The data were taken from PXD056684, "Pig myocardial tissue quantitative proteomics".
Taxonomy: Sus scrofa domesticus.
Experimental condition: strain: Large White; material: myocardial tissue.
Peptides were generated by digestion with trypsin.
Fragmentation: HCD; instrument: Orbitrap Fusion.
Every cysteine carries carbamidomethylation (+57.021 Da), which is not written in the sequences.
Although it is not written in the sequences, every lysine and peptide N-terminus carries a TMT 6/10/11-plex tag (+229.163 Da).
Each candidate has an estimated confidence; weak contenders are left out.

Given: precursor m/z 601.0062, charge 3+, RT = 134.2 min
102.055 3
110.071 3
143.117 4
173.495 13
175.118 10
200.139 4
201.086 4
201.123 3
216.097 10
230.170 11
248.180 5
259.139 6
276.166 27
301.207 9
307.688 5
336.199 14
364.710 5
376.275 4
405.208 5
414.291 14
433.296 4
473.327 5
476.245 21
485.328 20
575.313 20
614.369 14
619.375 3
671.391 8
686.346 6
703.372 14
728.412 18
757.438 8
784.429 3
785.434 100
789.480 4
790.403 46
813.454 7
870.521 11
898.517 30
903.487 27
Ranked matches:
- ALAEGGGILSQVAETR (near certain)
PTMs: only the fixed ones; Formula: C74[13C]4H134N21[15N]O26; Calculated monoisotopic mass: 1799.9944 Da; Mass error: +1.3 ppm; Share of listed intensity explained: 84%; Bonds covered: 15 of 15; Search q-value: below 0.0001
Ion assignments:
102.055 3 E immonium
110.071 3 unassigned
143.117 4 unassigned
173.495 13 unassigned
175.118 10 y1
200.139 4 unassigned
201.086 4 AE internal
201.123 3 LS internal
216.097 10 SQ internal
230.170 11 tag ion
248.180 5 unassigned
259.139 6 y2-NH3
276.166 27 y2
301.207 9 b1
307.688 5 unassigned
336.199 14 unassigned
364.710 5 unassigned
376.275 4 unassigned
405.208 5 y3
414.291 14 b2
433.296 4 unassigned
473.327 5 unassigned
476.245 21 y4
485.328 20 b3
575.313 20 y5
614.369 14 b4
619.375 3 unassigned
671.391 8 b5
686.346 6 y6-NH3
703.372 14 y6
728.412 18 b6
757.438 8 a7
784.429 3 unassigned
785.434 100 b7
789.480 4 unassigned
790.403 46 y7
813.454 7 unassigned
870.521 11 a8
898.517 30 b8
903.487 27 y8